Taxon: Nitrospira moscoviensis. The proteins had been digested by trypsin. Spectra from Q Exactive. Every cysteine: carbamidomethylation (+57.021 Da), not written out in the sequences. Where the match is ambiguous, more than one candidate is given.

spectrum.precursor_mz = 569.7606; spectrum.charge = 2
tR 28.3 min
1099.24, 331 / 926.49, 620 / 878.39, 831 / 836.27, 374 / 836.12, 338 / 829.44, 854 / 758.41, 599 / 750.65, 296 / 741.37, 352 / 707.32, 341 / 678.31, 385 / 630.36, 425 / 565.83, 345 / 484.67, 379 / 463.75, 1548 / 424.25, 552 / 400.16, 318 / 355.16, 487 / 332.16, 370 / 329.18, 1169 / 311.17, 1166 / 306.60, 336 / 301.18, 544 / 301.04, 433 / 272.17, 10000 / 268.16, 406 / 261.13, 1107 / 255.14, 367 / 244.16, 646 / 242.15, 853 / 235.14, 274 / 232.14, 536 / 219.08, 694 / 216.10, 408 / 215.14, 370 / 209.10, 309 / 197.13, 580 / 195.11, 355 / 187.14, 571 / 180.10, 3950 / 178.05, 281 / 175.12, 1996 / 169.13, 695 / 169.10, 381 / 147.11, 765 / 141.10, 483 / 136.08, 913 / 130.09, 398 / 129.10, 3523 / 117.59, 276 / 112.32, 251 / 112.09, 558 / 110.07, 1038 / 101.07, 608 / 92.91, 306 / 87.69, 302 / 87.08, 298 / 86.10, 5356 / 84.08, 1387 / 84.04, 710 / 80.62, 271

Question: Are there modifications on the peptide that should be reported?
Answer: Yes, modified as follows: oxidation on M2.

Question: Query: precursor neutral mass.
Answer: Mass (neutral) 1137.507 Da, computed as (m/z − 1.00728) × 2.

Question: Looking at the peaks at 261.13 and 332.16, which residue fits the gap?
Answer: Taking the difference yields 71.03, in agreement with alanine (A), residue mass 71.04.

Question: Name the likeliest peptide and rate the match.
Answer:
1. LM(+15.99)AEAGYDPR: 98%

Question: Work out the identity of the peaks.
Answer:
Imm-E-18: 84.04
Imm-L/I: 86.10
Imm-R-17: 112.09
Imm-Y: 136.08
y1: 175.12
b2-64: 197.13
y2-17: 255.14
b2: 261.13
b3-64: 268.16
y2: 272.17
b3: 332.16
y8: 878.39

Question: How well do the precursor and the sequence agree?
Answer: Calculation gives m/z 569.7635, hence an error of -5.1 ppm.

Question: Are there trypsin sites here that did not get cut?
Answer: None were missed.